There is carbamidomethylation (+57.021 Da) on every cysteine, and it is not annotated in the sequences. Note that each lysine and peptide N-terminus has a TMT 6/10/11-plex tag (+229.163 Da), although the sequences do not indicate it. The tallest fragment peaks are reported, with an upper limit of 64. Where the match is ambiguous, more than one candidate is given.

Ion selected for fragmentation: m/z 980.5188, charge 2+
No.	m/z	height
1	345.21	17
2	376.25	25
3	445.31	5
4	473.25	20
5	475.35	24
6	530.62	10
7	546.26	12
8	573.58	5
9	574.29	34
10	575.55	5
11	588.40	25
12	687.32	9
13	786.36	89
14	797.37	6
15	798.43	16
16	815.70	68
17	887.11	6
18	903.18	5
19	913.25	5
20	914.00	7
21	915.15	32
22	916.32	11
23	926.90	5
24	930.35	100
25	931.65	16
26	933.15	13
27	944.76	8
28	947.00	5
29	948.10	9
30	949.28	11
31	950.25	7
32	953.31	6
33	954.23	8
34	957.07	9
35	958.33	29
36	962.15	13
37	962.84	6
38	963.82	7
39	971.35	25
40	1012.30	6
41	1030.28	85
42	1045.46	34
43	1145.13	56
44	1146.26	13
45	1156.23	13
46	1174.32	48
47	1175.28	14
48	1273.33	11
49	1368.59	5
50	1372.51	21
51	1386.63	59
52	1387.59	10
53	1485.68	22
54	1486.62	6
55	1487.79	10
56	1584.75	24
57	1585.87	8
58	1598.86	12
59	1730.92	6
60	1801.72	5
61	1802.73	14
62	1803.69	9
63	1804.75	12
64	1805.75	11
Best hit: DQTPDEN[+0.9840]DQVIVK
Est. probability: 0.99
Other contenders: none close
PTMs: deamidation on N7; Chemical formula: C78[13C]8H140N18[15N]2O31; Theoretical neutral mass: 1959.0202 Da; Intensity explained: 73%; Bond coverage: 11 of 12; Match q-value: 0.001; Protein match: Insulin-like growth factor 2 mRNA-binding protein 1 (IGF2BP1, Q9NZI8); Protein positions: 526-538; Protein's organism: Homo sapiens; Stretches of unproven order: P4-D5
Fragment ions: 345.21 is b(1), 376.25 is y(1), 445.31 is a(2), 473.25 is b(2), 475.35 is y(2), 546.26 is a(3), 574.29 is b(3), 588.40 is y(3), 687.32 is y(4), 786.36 is b(5), 797.37 is y(5)-18, 798.43 is y(5)-17, 815.70 is y(5), 915.15 is b(6), 916.32 is b(6) isotope, 930.35 is y(6), 971.35 is precursor-18^2+, 1012.30 is b(7)-18, 1030.28 is b(7), 1045.46 is y(7), 1174.32 is y(8), 1175.28 is y(8) isotope, 1273.33 is b(9), 1368.59 is y(10)-18, 1372.51 is b(10), 1386.63 is y(10), 1387.59 is y(10) isotope, 1485.68 is b(11), 1486.62 is b(11) isotope, 1487.79 is y(11), 1584.75 is b(12), 1585.87 is b(12) isotope, 1598.86 is y(12)-17

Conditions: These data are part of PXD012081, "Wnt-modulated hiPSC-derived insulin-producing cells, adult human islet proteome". The sample comes from Homo sapiens. Sample conditions: run type: fraction series; material: hiPSC-derived pancreatic endocrine cells and adult pancreatic islets (mixed in TMT pool); extract: basic pH reversed-phase peptide fraction. Cleavage enzyme: trypsin. Instrument and fragmentation method: Orbitrap Fusion, CID. The fragment scans are low resolution (about ±0.5 m/z).